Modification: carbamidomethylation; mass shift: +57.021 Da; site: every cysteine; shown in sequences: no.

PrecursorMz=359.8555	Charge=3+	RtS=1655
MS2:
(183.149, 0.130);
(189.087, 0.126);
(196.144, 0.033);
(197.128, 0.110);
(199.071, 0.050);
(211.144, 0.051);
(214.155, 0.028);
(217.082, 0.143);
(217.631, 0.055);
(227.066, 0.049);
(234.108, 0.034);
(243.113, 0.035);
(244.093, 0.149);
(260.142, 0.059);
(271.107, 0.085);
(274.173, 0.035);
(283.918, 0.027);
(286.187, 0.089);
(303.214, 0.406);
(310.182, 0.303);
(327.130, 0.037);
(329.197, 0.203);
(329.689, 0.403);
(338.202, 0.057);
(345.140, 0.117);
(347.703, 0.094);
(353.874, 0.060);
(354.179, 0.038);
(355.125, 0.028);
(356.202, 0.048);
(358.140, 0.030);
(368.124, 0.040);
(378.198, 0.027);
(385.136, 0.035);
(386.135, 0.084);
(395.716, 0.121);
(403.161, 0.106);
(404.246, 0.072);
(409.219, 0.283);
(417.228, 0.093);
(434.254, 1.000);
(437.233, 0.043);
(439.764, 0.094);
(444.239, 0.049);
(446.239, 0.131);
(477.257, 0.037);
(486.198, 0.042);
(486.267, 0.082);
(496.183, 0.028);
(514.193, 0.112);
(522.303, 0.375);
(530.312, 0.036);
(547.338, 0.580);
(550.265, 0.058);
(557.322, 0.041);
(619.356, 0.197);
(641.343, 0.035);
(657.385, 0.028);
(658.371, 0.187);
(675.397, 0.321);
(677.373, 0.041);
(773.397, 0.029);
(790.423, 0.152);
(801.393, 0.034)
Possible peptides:
1. WTDQIMKR | 99%
Mods: none | Matched intensity: 61% | From protein: NADH dehydrogenase [ubiquinone] flavoprotein 1, mitochondrial (CTHT_0040970, G0SA46) | Taxon: Chaetomium thermophilum | Observed mass: 1076.545 Da | Residues the ladder does not order: K7-R8
What each peak is:
303.214: y2
434.254: y3
217.631: y3(2+)
547.338: y4
274.173: y4(2+)
675.397: y5
338.202: y5(2+)
790.423: y6
395.716: y6(2+)
446.239: y7(2+)
403.161: b3
286.187: y2-NH3
417.228: y3-NH3
530.312: y4-NH3
658.371: y5-NH3
329.689: y5-NH3(2+)
773.397: y6-NH3
437.233: y7-H2O(2+)
514.193: b4-NH3
260.142: a2
354.179: prec-NH3(3+)
189.087: internal TD-CO
199.071: internal TD-H2O
217.082: internal TD
244.093: internal DQ
327.130: internal TDQ-H2O
345.140: internal TDQ

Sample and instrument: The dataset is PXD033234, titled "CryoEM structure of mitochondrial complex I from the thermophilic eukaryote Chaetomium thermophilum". The material is from Thermochaetoides thermophila. Conditions of this sample: material: purified mitochondrial complex I. Peptides were produced with trypsin as the protease. Tandem mass spectra were obtained on Orbitrap Fusion Lumos by means of HCD fragmentation.